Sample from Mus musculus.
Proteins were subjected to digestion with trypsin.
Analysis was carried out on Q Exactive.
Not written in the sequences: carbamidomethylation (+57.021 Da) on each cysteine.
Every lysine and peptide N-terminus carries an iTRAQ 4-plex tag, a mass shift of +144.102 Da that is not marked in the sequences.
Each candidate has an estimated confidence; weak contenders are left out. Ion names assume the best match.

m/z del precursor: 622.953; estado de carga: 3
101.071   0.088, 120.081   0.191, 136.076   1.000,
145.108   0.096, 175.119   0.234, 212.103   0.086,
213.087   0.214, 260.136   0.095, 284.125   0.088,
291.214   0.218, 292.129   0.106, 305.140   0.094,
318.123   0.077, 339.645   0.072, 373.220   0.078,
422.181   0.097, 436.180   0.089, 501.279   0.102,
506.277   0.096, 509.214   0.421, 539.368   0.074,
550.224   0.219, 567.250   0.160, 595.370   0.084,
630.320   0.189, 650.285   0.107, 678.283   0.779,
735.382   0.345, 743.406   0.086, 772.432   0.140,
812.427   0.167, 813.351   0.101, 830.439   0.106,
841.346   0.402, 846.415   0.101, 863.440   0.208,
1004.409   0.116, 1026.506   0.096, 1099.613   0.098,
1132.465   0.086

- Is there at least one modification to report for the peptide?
  No reportable modification.

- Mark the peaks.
  101.071 is immonium Q, 136.076 is immonium Y, 145.108 is intact tag, 175.119 is y1, 292.129 is int QY, 305.140 is b1, 318.123 is y2-17, 422.181 is y3, 436.180 is b2, 509.214 is y4, 550.224 is b3, 650.285 is a4, 678.283 is b4, 735.382 is y6, 813.351 is a5, 841.346 is b5, 846.415 is y7-17, 863.440 is y7, 1004.409 is b6, 1026.506 is y8, 1132.465 is b7

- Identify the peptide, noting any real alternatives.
  CMNQYYQILSSCR
Conf.: high, 99%

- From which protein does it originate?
  Carnitine O-acetyltransferase (Crat, P47934), residues 169 to 181.

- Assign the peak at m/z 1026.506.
  At m/z 1026.506: y8, corresponding to the last 8 residues (YQILSSCR), charge 1+.

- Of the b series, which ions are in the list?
  b1, b2, b3, b4, b5, b6 and b7.

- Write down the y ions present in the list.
  y1, y3, y4, y6, y7 and y8.